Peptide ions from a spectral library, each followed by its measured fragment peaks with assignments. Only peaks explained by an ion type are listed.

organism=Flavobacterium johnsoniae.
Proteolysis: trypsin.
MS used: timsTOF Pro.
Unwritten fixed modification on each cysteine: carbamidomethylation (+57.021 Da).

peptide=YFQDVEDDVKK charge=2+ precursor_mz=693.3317
1075.538 | 0.503 = y9
947.466 | 0.961 = y8
611.805 | 1.000 = y10++
554.230 | 0.140 = b4
538.264 | 0.278 = y9++
529.764 | 0.206 = y9-NH3++
374.275 | 0.209 = y3
283.143 | 0.242 = a2
Confidence: near certain, 99%

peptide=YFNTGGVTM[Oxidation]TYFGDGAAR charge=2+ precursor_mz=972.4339
1943.862 | 1.000 = parent
1205.521 | 0.143 = y11
957.449 | 0.025 = y9
940.425 | 0.022 = y9-NH3
856.400 | 0.020 = y8
817.364 | 0.022 = y16++
760.334 | 0.023 = y15++
739.341 | 0.042 = b7
722.309 | 0.100 = b7-NH3
711.341 | 0.035 = a7
640.271 | 0.022 = b6
594.268 | 0.024 = y11-H2O++
583.246 | 0.043 = b5
546.261 | 0.149 = y6
425.179 | 0.075 = b3
374.209 | 0.076 = y4
283.145 | 0.057 = a2
246.154 | 0.036 = y2
Confidence: near certain, 99%

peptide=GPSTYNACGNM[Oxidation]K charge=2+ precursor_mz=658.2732
1161.472 | 0.326 = y10
1097.458 | 0.267 = y10-CH4SO
1074.427 | 0.585 = y9
810.319 | 1.000 = y7
696.289 | 0.704 = y6
649.270 | 0.519 = parent-H2O++
626.271 | 0.948 = parent-CH4SO++
625.240 | 0.733 = y5
506.231 | 0.356 = b5
408.188 | 0.556 = y3
343.158 | 0.741 = b4
294.146 | 0.341 = y2
Confidence: near certain, 99%

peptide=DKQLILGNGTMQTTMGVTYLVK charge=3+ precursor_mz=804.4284
2022.048 | 0.137 = y19-H2O
1112.604 | 0.449 = y10
1041.580 | 0.158 = b10 M+1
1040.573 | 0.156 = b10
1011.549 | 0.585 = y9
910.513 | 0.196 = y8
898.959 | 0.138 = y17-NH3++
882.504 | 0.105 = b8
798.757 | 0.289 = parent-NH3+++
779.467 | 1.000 = y7
711.432 | 0.421 = b6
623.373 | 0.271 = y5
598.354 | 0.749 = b5
577.801 | 0.114 = b11-NH3++
570.360 | 0.205 = a5
485.269 | 0.207 = b4
372.188 | 0.132 = b3
227.101 | 0.106 = b2-NH3
Confidence: near certain, 99%